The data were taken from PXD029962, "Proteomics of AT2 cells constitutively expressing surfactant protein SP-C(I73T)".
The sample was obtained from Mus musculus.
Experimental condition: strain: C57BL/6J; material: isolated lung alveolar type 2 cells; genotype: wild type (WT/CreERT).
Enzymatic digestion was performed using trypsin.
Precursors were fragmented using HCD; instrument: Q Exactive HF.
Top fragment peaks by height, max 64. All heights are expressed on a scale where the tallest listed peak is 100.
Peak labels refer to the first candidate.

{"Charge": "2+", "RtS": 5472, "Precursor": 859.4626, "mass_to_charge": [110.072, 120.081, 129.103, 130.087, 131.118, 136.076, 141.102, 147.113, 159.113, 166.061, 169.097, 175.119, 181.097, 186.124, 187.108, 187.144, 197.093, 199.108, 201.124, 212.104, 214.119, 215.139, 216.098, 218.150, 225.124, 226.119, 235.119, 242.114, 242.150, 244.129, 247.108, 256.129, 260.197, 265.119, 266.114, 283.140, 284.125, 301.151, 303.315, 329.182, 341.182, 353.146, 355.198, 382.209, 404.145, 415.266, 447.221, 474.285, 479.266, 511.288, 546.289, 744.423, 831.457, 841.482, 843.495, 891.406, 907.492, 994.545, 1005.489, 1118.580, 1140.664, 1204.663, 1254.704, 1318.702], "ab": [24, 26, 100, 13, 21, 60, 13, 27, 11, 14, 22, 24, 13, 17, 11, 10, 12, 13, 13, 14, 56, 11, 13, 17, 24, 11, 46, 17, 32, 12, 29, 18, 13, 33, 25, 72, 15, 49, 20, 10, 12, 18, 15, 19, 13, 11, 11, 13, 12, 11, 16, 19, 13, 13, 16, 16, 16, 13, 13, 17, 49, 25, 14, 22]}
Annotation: 147.11 [y1+], 479.27 [y4+], 907.49 [y8+], 1204.66 [y11+], 1318.70 [y12+], 214.12 [b2+], 301.15 [b3+], 129.10 [y1-H2O+], 130.09 [y1-NH3+], 415.27 [y4-CH4SO+], 744.42 [y7-CH4SO+], 843.50 [y8-CH4SO+], 1140.66 [y11-CH4SO+], 1254.70 [y12-CH4SO+], 197.09 [b2-NH3+], 283.14 [b3-H2O+], 284.13 [b3-NH3+], 382.21 [b4-H2O+], 186.12 [a2+]
Assignment: VNSVNPTVVLTDM[Oxidation]GKK [probable, 90%]
Elemental formula: C73H128N20O25S
Calculated mass: 1716.9080 Da
Precursor error: +1.5 ppm
Backbone bonds with an ion: 7 of 15
Protein: Carbonyl reductase [NADPH] 2 (Cbr2, P08074)
Residues: 174-189
Protein's organism: Mus musculus
Precursor neutral mass: 1716.911 Da